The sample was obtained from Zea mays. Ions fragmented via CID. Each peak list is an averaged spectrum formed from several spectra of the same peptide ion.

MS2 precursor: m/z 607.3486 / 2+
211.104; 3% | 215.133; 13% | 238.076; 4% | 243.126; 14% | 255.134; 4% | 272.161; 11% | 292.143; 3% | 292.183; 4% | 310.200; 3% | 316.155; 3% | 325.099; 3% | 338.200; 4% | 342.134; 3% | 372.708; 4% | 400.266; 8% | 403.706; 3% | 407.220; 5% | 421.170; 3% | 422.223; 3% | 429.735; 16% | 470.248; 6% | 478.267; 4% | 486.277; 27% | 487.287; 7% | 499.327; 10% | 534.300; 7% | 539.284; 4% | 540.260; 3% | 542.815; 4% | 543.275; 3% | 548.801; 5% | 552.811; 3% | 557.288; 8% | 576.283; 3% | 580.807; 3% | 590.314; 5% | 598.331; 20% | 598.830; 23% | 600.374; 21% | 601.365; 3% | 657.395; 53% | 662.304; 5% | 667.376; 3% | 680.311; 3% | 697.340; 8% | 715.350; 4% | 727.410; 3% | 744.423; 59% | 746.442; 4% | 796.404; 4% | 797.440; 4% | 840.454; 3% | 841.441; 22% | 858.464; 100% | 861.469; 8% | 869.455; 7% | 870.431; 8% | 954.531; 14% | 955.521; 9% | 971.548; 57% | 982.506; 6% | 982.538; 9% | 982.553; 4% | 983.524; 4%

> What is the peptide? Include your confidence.
1) EIINSGTVKPR, probability 0.99

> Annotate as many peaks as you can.
215.13 a2; 243.13 b2; 272.16 y2; 338.20 b3-H2O; 372.71 y7²⁺; 400.27 y3; 429.74 y8²⁺; 470.25 b4; 486.28 y9²⁺; 499.33 y4; 534.30 y10-NH3²⁺; 540.26 b5-NH3; 542.82 y10²⁺; 557.29 b5; 598.33 prec-H2O²⁺; 598.83 prec-NH3²⁺; 600.37 y5; 657.40 y6; 697.34 b7-H2O; 715.35 b7; 727.41 y7-NH3; 744.42 y7; 796.40 b8-H2O; 840.45 y8-H2O; 841.44 y8-NH3; 858.46 y8; 954.53 y9-NH3; 955.52 y9-NH3+i; 971.55 y9